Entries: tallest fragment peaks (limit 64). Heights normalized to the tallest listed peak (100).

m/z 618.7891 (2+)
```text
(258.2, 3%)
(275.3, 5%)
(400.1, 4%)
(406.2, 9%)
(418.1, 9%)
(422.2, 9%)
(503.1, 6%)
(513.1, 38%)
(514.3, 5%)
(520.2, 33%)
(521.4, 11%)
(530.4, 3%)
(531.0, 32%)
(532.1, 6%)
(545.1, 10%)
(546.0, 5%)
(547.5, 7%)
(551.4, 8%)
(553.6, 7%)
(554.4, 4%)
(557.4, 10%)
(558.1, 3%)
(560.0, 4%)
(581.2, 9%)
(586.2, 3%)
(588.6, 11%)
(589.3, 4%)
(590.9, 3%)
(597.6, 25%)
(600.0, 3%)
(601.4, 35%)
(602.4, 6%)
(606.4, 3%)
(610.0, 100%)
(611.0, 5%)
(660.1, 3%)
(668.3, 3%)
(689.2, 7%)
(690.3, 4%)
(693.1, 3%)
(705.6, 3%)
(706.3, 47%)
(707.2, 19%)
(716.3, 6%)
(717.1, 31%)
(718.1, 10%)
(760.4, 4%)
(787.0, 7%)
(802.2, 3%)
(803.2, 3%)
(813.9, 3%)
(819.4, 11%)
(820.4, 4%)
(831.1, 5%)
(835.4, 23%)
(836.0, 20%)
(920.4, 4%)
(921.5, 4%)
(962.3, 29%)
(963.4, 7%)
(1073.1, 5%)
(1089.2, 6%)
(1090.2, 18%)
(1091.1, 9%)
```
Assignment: [Carbamyl]-SADTLWNMQK
Assignment confidence: 90%
Modifications: carbamylation on the N-terminus
Elemental formula: C52H81N15O18S
Share of listed intensity explained: 59%
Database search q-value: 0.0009
Observed mass: 1235.564 Da
Residues the ladder does not order: S1-D3
Ions assigned:
```text
(258.2, 3%) "?"
(275.3, 5%) "y2"
(400.1, 4%) "b4-H2O"
(406.2, 9%) "y3"
(418.1, 9%) "b4"
(422.2, 9%) "?"
(503.1, 6%) "?"
(513.1, 38%) "b5-H2O"
(514.3, 5%) "?"
(520.2, 33%) "y4"
(521.4, 11%) "y4 13C"
(530.4, 3%) "?"
(531.0, 32%) "b5"
(532.1, 6%) "b5 13C"
(545.1, 10%) "?"
(546.0, 5%) "?"
(547.5, 7%) "?"
(551.4, 8%) "?"
(553.6, 7%) "?"
(554.4, 4%) "?"
(557.4, 10%) "?"
(558.1, 3%) "?"
(560.0, 4%) "?"
(581.2, 9%) "?"
(586.2, 3%) "?"
(588.6, 11%) "?"
(589.3, 4%) "?"
(590.9, 3%) "?"
(597.6, 25%) "?"
(600.0, 3%) "?"
(601.4, 35%) "?"
(602.4, 6%) "?"
(606.4, 3%) "?"
(610.0, 100%) "parent-H2O++"
(611.0, 5%) "?"
(660.1, 3%) "?"
(668.3, 3%) "?"
(689.2, 7%) "?"
(690.3, 4%) "?"
(693.1, 3%) "?"
(705.6, 3%) "?"
(706.3, 47%) "y5"
(707.2, 19%) "y5 13C"
(716.3, 6%) "?"
(717.1, 31%) "b6"
(718.1, 10%) "b6 13C"
(760.4, 4%) "?"
(787.0, 7%) "?"
(802.2, 3%) "?"
(803.2, 3%) "?"
(813.9, 3%) "?"
(819.4, 11%) "y6"
(820.4, 4%) "y6 13C"
(831.1, 5%) "?"
(835.4, 23%) "?"
(836.0, 20%) "?"
(920.4, 4%) "y7"
(921.5, 4%) "?"
(962.3, 29%) "b8"
(963.4, 7%) "b8 13C"
(1073.1, 5%) "?"
(1089.2, 6%) "?"
(1090.2, 18%) "b9"
(1091.1, 9%) "b9 13C"
```

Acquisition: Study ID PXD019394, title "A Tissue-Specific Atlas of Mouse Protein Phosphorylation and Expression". The sample was prepared from Mus musculus. Experimental condition: run type: fraction series; material: testis; extract: phosphopeptides, SCX-IMAC enrichment; fraction: 3. Proteins were cut into peptides with trypsin. Note that the data were acquired on LTQ Orbitrap with CID fragmentation. Fragments were measured at unit resolution, so match them within 0.5 m/z.